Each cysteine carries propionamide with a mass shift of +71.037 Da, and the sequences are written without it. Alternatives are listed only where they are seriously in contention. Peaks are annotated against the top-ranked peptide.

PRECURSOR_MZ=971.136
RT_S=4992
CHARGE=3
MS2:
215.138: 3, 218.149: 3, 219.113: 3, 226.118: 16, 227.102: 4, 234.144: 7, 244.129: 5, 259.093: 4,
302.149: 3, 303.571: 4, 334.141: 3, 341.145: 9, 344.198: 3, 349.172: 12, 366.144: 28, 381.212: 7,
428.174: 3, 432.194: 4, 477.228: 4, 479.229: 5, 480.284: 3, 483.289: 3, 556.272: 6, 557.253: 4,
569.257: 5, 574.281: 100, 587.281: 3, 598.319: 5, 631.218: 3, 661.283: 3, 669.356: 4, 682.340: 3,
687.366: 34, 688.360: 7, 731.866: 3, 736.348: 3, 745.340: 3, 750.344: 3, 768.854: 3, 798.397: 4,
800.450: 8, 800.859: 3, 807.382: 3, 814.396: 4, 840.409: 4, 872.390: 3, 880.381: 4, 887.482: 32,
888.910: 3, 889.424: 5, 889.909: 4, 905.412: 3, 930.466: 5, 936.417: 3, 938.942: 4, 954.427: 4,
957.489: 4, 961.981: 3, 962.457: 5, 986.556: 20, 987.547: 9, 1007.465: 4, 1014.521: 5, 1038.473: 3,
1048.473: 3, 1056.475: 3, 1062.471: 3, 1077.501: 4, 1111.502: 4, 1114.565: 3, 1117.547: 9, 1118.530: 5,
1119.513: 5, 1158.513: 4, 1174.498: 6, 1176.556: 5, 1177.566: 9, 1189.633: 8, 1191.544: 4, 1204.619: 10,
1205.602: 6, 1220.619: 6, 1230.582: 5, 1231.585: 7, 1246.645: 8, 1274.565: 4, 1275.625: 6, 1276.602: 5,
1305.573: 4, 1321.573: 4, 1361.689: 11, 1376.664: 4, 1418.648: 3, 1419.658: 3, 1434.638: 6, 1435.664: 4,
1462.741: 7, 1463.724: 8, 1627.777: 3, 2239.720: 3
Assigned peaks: int LT (215.14), b2-H2O (226.12), b2-NH3 (227.10), y2 (234.14), b2 (244.13), int GEF (334.14), int PQD (341.15), y3 (349.17), int PQDS (428.17), y4 (477.23), y5-H2O (556.27), y5-NH3 (557.25), y5 (574.28), b6 (598.32), b12++ (661.28), y6-H2O (669.36), y6 (687.37), y7 (800.45), y8 (887.48), b17-H2O++ (888.91), b18-H2O++ (954.43), y9 (986.56), b20++ (1056.48), b11 (1174.50), y11 (1204.62), b12 (1321.57), b13 (1434.64)
Likeliest peptide: DKPSGINM(ox)EGEFLTTASMVSILPQDSK
Confidence: 0.65
Other possibilities: DKPSGINMEGEFLTTASM(ox)VSILPQDSK (0.30)
Measured neutral mass: 2910.386 Da

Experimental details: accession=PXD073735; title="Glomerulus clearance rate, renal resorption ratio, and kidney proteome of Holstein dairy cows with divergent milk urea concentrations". Origin (species): Bos taurus. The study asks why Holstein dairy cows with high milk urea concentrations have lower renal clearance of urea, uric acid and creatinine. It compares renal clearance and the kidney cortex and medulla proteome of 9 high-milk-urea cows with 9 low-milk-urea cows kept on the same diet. Digestion of the proteins employed trypsin. Spectrometer: Q Exactive HF.